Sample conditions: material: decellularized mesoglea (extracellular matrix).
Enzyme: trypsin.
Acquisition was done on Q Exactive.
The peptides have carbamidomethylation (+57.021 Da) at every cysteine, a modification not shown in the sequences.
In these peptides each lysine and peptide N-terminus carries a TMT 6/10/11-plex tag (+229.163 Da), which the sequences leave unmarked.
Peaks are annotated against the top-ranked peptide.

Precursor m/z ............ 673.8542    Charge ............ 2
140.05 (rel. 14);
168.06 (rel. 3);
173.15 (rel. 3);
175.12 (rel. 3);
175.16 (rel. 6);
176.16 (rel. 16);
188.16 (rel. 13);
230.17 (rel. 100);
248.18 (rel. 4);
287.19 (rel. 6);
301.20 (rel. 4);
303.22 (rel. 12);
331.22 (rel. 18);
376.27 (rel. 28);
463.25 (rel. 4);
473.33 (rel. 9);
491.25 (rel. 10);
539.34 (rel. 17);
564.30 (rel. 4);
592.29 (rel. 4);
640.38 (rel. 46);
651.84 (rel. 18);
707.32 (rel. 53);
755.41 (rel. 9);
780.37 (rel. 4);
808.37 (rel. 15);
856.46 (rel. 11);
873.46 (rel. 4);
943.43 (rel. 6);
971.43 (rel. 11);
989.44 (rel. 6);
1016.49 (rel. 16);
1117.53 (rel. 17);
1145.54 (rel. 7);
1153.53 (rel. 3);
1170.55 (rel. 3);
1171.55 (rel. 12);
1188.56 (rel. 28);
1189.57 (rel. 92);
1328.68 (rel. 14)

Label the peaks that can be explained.
cleaved tag = 230.17; b4+ = 707.32; y3+ = 640.38; y1+ = 376.27; b1+ = 331.22; y2+ = 539.34; y6+ = 1016.49; b5+ = 808.37; a1+ = 303.22; y5+ = 856.46; b6+ = 971.43; b2+ = 491.25; y4+ = 755.41; a6+ = 943.43; b3+ = 592.29; a2+ = 463.25; a3+ = 564.30; a5+ = 780.37

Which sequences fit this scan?
TCTDTYK [very strong]

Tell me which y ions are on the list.
y1, y2, y3, y4, y5 and y6.

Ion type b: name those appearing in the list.
b1, b2, b3, b4, b5 and b6.

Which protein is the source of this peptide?
SUEL-type lectin domain-containing protein (NEMVEDRAFT_v1g232014, A7RMJ6), residues 228 to 234.

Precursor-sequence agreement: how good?
That is an error of -1.1 ppm, since the calculated m/z is 673.8550.